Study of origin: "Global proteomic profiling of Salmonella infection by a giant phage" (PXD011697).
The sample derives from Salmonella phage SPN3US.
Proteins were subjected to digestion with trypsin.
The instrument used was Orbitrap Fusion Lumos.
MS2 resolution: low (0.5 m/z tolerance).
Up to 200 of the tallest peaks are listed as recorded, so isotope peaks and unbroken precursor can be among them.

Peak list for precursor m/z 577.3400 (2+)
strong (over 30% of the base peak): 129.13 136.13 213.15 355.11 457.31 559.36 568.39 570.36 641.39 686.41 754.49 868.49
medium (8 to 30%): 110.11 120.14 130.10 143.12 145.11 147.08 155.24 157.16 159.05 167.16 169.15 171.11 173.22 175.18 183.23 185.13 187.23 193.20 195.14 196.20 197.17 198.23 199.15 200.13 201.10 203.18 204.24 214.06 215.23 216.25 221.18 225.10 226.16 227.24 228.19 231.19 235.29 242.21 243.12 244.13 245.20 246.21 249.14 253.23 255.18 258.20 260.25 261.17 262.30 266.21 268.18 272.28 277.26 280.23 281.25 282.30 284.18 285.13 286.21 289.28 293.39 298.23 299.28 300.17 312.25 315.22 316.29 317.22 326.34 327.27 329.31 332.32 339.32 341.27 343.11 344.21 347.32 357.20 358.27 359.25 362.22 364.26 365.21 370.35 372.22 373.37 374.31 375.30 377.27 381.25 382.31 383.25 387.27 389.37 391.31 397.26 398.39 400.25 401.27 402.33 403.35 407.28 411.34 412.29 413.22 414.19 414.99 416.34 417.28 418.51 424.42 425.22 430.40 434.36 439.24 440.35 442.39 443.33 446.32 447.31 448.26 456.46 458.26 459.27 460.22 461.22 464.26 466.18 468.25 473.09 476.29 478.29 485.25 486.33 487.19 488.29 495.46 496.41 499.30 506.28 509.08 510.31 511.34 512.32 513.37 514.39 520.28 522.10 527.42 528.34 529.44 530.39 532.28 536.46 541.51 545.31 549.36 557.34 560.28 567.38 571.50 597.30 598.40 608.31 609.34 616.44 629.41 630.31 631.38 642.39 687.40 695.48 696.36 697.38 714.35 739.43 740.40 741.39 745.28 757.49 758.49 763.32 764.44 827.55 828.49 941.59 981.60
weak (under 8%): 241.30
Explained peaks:
  175.18 y1
  272.28 y2
  457.31 y4
  570.36 y5
  641.39 y6
  754.49 y7
  868.49 y8
  981.60 y9
  173.22 b2
  286.21 b3
  513.37 b5
  157.16 y1-18
  268.18 b3-18
  567.38 b6-17
  145.11 a2
  258.20 a3
  372.22 a4
  383.25 b4-17 or y3-17
  400.25 y3 or b4
  568.39 prec-18^2
  458.26 y4 iso1
  514.39 b5 iso1
  571.50 y5 iso1
  642.39 y6 iso1
Candidate peptides:
1) ATLNIALGQPR - near certain
Modified residues: none
Molecular formula: C50H88N16O15
Error: +3.4 ppm
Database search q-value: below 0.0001
Observed mass: 1152.665 Da
Residues whose order the peaks leave open: A1-T2, G8-Q9